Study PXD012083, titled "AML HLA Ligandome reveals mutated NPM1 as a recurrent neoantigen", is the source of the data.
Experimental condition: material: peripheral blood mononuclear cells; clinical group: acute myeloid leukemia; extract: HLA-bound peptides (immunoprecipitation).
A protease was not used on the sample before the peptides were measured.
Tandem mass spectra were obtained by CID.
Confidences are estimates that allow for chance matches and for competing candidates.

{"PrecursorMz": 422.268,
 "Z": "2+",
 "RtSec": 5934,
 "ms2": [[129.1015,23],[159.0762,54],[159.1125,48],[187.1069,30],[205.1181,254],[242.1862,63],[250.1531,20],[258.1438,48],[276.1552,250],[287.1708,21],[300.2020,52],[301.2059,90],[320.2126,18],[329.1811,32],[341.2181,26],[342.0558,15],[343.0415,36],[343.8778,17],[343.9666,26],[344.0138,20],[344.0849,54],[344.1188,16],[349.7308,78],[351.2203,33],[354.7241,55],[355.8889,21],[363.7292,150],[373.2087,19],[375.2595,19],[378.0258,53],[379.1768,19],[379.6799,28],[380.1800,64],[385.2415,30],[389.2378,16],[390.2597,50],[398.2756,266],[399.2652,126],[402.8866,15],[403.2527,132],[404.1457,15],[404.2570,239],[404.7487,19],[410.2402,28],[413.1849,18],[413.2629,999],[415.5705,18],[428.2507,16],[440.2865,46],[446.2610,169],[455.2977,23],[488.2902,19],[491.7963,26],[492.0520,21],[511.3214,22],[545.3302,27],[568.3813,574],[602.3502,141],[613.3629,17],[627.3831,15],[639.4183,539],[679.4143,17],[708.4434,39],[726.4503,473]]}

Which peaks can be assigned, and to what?
y2 +SV at 205.1181 | y3 +A at 276.1552 | y4 +I at 389.2378 | y5 +G at 446.2610 | y6 +V at 545.3302 | y7 +G at 602.3502 | b2 +KL at 242.1862 | b4 +GV at 398.2756 | b5 +G at 455.2977 | b6 +I at 568.3813 | b7 +A at 639.4183 | b7²⁺ at 320.2126 | b8 +S at 726.4503 | b8²⁺ at 363.7292 | y2-H2O at 187.1069 | y3-H2O at 258.1438 | y5-H2O at 428.2507 | b8-H2O at 708.4434 | b8-H2O²⁺ at 354.7241 | prec-H2O²⁺ at 413.2629 | internal AS at 159.0762 | internal GIAS at 329.1811 | internal VGIA at 341.2181

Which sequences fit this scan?
KLGVGIASV (99%)

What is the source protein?
Immunoglobulin G-binding protein A (spa, P38507, Staphylococcus aureus), residues 11 to 19.

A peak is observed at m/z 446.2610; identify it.
m/z 446.2610 is y5: the last 5 residues (GIASV), charge 1+.

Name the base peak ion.
At m/z 413.2629: prec-H2O²⁺, corresponding to the whole peptide after loss of water.

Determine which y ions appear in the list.
y2, y3, y4, y5, y6 and y7.